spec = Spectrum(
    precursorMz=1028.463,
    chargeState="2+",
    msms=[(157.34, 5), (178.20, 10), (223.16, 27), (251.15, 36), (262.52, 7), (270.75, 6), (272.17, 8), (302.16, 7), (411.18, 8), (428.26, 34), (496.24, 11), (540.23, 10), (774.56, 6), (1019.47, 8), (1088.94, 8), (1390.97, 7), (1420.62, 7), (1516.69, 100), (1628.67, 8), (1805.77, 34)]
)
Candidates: {"HLC[Carbamidomethyl]EPGADNAETFADGVPR": "90%"}
Modified residues: carbamidomethylation on C3
Calculated monoisotopic mass: 2054.9116 Da
Intensity explained: 82%
Bonds covered: 6 of 18
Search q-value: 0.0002
Neutral mass: 2054.911 Da
Order not fixed by the main ion series: H1-L2, P5-A10, E11-D15, G16-V17, P18-R19
Peak identities: [(223.16, "a2"), (251.15, "b2"), (272.17, "y2"), (411.18, "b3"), (428.26, "y4"), (496.24, "y9²⁺"), (540.23, "b4"), (1019.47, "parent-H2O²⁺"), (1516.69, "y15"), (1628.67, "b15"), (1805.77, "y17")]

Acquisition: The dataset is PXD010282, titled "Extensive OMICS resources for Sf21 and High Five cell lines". Organisms in this study: Spodoptera frugiperda and Trichoplusia ni. Sample conditions: strain: High Five; material: cells; extract: tryptic peptides, high pH reversed-phase prefractionated; method: MaxQuant Andromeda peak list, HCD FTMS. Protease: trypsin. The software merged each recognised isotope cluster into one peak at charge 1.